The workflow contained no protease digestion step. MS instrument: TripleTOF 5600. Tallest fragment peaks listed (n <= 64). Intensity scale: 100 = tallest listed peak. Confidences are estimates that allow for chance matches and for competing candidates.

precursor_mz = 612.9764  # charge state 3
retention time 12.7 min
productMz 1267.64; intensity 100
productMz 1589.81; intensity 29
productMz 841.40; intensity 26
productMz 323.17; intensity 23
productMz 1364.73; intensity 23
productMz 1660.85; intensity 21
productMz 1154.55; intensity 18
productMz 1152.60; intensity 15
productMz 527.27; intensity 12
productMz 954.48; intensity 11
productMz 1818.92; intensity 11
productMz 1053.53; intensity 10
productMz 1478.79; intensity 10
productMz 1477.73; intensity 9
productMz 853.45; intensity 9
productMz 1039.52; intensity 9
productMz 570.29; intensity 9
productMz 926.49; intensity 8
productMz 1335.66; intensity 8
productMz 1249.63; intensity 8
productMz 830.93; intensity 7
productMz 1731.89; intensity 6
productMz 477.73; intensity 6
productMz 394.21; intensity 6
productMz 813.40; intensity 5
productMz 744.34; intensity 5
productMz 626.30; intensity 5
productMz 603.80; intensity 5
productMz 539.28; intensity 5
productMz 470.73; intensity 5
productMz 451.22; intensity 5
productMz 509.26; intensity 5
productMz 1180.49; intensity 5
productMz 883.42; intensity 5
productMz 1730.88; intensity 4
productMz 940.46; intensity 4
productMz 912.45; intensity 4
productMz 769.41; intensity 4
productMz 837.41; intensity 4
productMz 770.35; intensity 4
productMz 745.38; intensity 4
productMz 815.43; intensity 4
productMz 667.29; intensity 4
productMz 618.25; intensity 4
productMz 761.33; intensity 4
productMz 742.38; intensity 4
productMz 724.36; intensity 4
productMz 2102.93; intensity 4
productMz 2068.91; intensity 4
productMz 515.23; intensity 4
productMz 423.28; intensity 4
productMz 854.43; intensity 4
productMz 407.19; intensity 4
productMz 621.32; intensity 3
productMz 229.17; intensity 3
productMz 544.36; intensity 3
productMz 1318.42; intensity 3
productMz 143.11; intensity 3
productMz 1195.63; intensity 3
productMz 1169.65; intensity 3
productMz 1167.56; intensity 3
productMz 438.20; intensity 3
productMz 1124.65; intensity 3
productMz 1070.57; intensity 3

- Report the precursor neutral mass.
  1835.907 Da, which is the difference m/z − 1.00728 multiplied by 3.

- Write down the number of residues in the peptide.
  18 residues in total.

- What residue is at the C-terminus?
  It is serine (S).

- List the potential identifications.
  IPGDRESQAVVDPPQAAS (near certain, 99%)

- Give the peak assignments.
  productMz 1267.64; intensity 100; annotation b12
productMz 1589.81; intensity 29; annotation b15
productMz 841.40; intensity 26; annotation none
productMz 323.17; intensity 23; annotation int. PPQ
productMz 1364.73; intensity 23; annotation b13
productMz 1660.85; intensity 21; annotation b16
productMz 1154.55; intensity 18; annotation none
productMz 1152.60; intensity 15; annotation b11
productMz 527.27; intensity 12; annotation b10++
productMz 954.48; intensity 11; annotation b9
productMz 1818.92; intensity 11; annotation none
productMz 1053.53; intensity 10; annotation b10
productMz 1478.79; intensity 10; annotation none
productMz 1477.73; intensity 9; annotation none
productMz 853.45; intensity 9; annotation y17-H2O++
productMz 1039.52; intensity 9; annotation none
productMz 570.29; intensity 9; annotation y6
productMz 926.49; intensity 8; annotation a9
productMz 1335.66; intensity 8; annotation none
productMz 1249.63; intensity 8; annotation b12-H2O
productMz 830.93; intensity 7; annotation b16++
productMz 1731.89; intensity 6; annotation b17
productMz 477.73; intensity 6; annotation b9++
productMz 394.21; intensity 6; annotation int. PPQA
productMz 813.40; intensity 5; annotation none
productMz 744.34; intensity 5; annotation none
productMz 626.30; intensity 5; annotation none
productMz 603.80; intensity 5; annotation none
productMz 539.28; intensity 5; annotation b5
productMz 470.73; intensity 5; annotation none
productMz 451.22; intensity 5; annotation none
productMz 509.26; intensity 5; annotation none
productMz 1180.49; intensity 5; annotation none
productMz 883.42; intensity 5; annotation b8
productMz 1730.88; intensity 4; annotation none
productMz 940.46; intensity 4; annotation none
productMz 912.45; intensity 4; annotation none
productMz 769.41; intensity 4; annotation none
productMz 837.41; intensity 4; annotation none
productMz 770.35; intensity 4; annotation none
productMz 745.38; intensity 4; annotation none
productMz 815.43; intensity 4; annotation none
productMz 667.29; intensity 4; annotation y7-H2O
productMz 618.25; intensity 4; annotation none
productMz 761.33; intensity 4; annotation none
productMz 742.38; intensity 4; annotation none
productMz 724.36; intensity 4; annotation none
productMz 2102.93; intensity 4; annotation none
productMz 2068.91; intensity 4; annotation none
productMz 515.23; intensity 4; annotation none
productMz 423.28; intensity 4; annotation none
productMz 854.43; intensity 4; annotation none
productMz 407.19; intensity 4; annotation none
productMz 621.32; intensity 3; annotation none
productMz 229.17; intensity 3; annotation none
productMz 544.36; intensity 3; annotation none
productMz 1318.42; intensity 3; annotation none
productMz 143.11; intensity 3; annotation none
productMz 1195.63; intensity 3; annotation none
productMz 1169.65; intensity 3; annotation none
productMz 1167.56; intensity 3; annotation none
productMz 438.20; intensity 3; annotation int. DPPQ
productMz 1124.65; intensity 3; annotation none
productMz 1070.57; intensity 3; annotation none